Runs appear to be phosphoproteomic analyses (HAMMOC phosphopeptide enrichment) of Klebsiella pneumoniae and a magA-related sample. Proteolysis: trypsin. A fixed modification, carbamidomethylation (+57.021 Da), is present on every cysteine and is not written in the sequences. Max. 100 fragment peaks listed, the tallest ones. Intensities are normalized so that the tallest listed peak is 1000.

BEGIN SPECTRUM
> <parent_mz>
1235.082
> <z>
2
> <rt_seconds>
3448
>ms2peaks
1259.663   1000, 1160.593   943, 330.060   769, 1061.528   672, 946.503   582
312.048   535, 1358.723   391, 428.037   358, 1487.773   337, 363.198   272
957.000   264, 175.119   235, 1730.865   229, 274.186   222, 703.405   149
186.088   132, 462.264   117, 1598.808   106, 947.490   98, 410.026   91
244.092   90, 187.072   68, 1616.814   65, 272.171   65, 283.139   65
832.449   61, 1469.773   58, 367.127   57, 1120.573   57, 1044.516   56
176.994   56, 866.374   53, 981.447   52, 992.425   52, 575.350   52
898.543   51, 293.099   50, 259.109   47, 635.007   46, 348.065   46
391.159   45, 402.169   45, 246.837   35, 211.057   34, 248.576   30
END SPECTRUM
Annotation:
| m/z | ion |
|---|---|
| 175.119 | y(1) |
| 186.088 | b(2) |
| 187.072 | GE internal |
| 244.092 | DQ internal |
| 363.198 | y(3) |
| 391.159 | GGEF internal |
| 462.264 | y(4) |
| 575.350 | y(5) |
| 703.405 | y(6) |
| 832.449 | y(7) |
| 946.503 | y(8) |
| 1044.516 | y(9)-NH3 |
| 1061.528 | y(9) |
| 1160.593 | y(10) |
| 1259.663 | y(11) |
| 1358.723 | y(12) |
| 1469.773 | y(13)-H2O |
| 1487.773 | y(13) |
| 1598.808 | y(14)-NH3 |
| 1730.865 | y(15) |
Best match: NAGGEFYDQEVVVDNEQLVTSR, probability 99%
Elemental formula: C105H161N29O40 | Intensity explained: 63% | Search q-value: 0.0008 | Measured neutral mass: 2468.149 Da | Residues the ladder does not order: N1-A2, G3-Y7, D8-Q9, T20-S21